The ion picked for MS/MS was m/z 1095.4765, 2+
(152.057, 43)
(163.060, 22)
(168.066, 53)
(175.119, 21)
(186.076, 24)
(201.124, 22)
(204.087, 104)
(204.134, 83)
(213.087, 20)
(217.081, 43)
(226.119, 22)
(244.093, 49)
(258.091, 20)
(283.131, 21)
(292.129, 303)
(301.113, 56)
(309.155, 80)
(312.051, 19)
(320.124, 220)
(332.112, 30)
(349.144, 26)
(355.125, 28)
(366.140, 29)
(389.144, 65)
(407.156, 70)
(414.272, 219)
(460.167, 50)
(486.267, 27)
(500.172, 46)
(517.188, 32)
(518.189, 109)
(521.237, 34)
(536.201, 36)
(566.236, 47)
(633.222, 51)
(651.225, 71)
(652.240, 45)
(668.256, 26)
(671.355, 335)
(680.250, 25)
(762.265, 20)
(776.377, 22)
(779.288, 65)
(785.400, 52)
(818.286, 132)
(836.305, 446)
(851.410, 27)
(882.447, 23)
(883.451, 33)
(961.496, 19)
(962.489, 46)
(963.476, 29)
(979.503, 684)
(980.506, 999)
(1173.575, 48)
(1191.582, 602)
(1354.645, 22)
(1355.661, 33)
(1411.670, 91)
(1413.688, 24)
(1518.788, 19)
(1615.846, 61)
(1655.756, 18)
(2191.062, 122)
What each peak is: 204.134 -> y2 +GK, 414.272 -> y4 +PL, 671.355 -> y6 +PC[+57.0215], 785.400 -> y7 +N, 882.447 -> y8 +P, 979.503 -> y9 +P, 1191.582 -> y11 +PD, 1354.645 -> y12 +Y, 1411.670 -> y13 +G, 320.124 -> b2 +[+57.0215]-DF, 407.156 -> b3 +S, 536.201 -> b4 +E, 651.225 -> b5 +D, 779.288 -> b6 +Q, 836.305 -> b7 +G, 1173.575 -> y11-H2O, 389.144 -> b3-H2O, 518.189 -> b4-H2O, 292.129 -> a2, 213.087 -> PD internal, 217.081 -> SE internal, 244.093 -> DQ internal, 258.091 -> PC[+57.0215] internal, 301.113 -> DQG internal, 309.155 -> PPN internal, 460.167 -> SEDQ internal, 521.237 -> PDPPN internal, 566.236 -> PPNPC[+57.0215] internal
Candidate peptides:
  [+57.0215]-DFSEDQGYPDPPNPC[+57.0215]PLGK (moderate, 75%)
  other (very low, 25%)

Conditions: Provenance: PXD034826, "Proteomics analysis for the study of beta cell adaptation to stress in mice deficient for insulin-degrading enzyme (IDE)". Organism: Mus musculus. Conditions of this sample: strain: NOD; material: pancreatic islets. Digest: trypsin. The experiment used timsTOF as its mass spectrometer. Note that fragments of known charge are reported as if singly charged.